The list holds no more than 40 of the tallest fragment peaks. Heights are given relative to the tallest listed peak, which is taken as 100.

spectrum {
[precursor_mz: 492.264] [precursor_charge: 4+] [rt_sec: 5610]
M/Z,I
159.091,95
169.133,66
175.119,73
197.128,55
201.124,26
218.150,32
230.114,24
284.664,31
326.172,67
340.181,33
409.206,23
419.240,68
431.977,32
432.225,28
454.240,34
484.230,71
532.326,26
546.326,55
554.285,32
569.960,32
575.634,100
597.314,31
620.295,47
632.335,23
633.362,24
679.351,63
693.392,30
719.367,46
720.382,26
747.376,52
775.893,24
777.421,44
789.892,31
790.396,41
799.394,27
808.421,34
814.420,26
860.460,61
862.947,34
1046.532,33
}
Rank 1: AGLPAREPQWLERWEK
Probability correct: 0.90
Mods: none; Chemical formula: C90H136N26O24; Calculated mass: 1965.0221 Da; Matched intensity: 34%; Bond coverage: 6 of 15; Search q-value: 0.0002; Observed mass: 1965.027 Da
What each peak is:
159.091	imm(W)
431.977	y13++++
432.225	y13++++ isotope
454.240	internal-PARE
575.634	y13+++
632.335	y15+++
679.351	internal-PAREPQ
747.376	y5
814.420	y12++
860.460	y6
862.947	y13++
1046.532	y7
Probable co-eluting peptide: HGAAFLTGSTLPFR [z=3] - y1 175.119, y3 419.240, b5 484.230, y4 532.326, b6 597.314, y7 777.421

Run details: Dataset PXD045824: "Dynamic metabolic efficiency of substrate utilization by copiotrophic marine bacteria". Species in the dataset: Alteromonas macleodii and Ruegeria pomeroyi DSS-3. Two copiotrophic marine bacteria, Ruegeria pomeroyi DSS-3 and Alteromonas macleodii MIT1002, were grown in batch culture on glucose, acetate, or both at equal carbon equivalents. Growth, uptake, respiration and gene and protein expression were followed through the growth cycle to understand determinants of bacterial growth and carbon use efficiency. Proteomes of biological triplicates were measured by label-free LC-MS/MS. The sample: strain: DSS-3; material: cells; medium: glucose + acetate. Peptides were generated by digestion with trypsin. Instrument of acquisition: Orbitrap Fusion.